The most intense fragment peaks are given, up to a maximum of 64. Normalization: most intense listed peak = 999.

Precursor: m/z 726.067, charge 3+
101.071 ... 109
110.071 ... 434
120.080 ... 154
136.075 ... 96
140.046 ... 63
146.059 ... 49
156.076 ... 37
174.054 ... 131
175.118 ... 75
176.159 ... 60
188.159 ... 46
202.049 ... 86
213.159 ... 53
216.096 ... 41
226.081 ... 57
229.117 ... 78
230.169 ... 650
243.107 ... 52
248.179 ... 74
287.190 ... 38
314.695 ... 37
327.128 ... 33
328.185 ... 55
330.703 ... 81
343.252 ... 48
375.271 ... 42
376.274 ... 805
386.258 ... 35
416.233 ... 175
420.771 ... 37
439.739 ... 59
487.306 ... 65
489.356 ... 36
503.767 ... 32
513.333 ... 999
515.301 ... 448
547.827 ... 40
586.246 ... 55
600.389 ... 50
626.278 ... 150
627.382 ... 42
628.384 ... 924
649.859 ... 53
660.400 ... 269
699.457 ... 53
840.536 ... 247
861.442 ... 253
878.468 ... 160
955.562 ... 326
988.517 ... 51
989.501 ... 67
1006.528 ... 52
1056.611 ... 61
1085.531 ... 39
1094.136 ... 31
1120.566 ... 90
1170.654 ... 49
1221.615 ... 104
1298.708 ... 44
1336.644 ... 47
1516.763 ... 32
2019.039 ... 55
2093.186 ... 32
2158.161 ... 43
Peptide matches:
#1 (tmt)-GEVIVIDTNQW(diox)FHK(tmt) - 90%
Mods: a TMT 6/10/11-plex tag on the N-terminus, dioxidation on W11 and a TMT 6/10/11-plex tag on K14
Calculated mass: 2175.1730 Da
Explained intensity: 80%
Bond coverage: 12 of 13
Residues whose order the peaks leave open: V5-I6
Assigned peaks:
101.071 ... 109 = Q immonium
110.071 ... 434 = H immonium
120.080 ... 154 = F immonium
136.075 ... 96 = ?
140.046 ... 63 = ?
146.059 ... 49 = ?
156.076 ... 37 = ?
174.054 ... 131 = ?
175.118 ... 75 = ?
176.159 ... 60 = ?
188.159 ... 46 = ?
202.049 ... 86 = ?
213.159 ... 53 = VI internal
216.096 ... 41 = TN internal
226.081 ... 57 = ?
229.117 ... 78 = EV internal
230.169 ... 650 = whole tag
243.107 ... 52 = NQ internal
248.179 ... 74 = ?
287.190 ... 38 = b1
314.695 ... 37 = ?
327.128 ... 33 = ?
328.185 ... 55 = VID internal
330.703 ... 81 = y3(2+)
343.252 ... 48 = ?
375.271 ... 42 = ?
376.274 ... 805 = y1
386.258 ... 35 = ?
416.233 ... 175 = b2
420.771 ... 37 = ?
439.739 ... 59 = y4(2+)
487.306 ... 65 = a3
489.356 ... 36 = ?
503.767 ... 32 = y5(2+)
513.333 ... 999 = y2
515.301 ... 448 = b3
547.827 ... 40 = ?
586.246 ... 55 = ?
600.389 ... 50 = a4
626.278 ... 150 = ?
627.382 ... 42 = ?
628.384 ... 924 = b4
649.859 ... 53 = ?
660.400 ... 269 = y3
699.457 ... 53 = ?
840.536 ... 247 = b6
861.442 ... 253 = y4-NH3
878.468 ... 160 = y4
955.562 ... 326 = b7
988.517 ... 51 = ?
989.501 ... 67 = y5-NH3
1006.528 ... 52 = y5
1056.611 ... 61 = b8
1085.531 ... 39 = ?
1094.136 ... 31 = ?
1120.566 ... 90 = y6
1170.654 ... 49 = b9
1221.615 ... 104 = y7
1298.708 ... 44 = b10
1336.644 ... 47 = y8
1516.763 ... 32 = ?
2019.039 ... 55 = ?
2093.186 ... 32 = ?
2158.161 ... 43 = ?

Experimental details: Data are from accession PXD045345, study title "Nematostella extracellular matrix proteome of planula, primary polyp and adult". Taxon: Nematostella vectensis. Enzyme: trypsin. What were the spectra measured on? Q Exactive.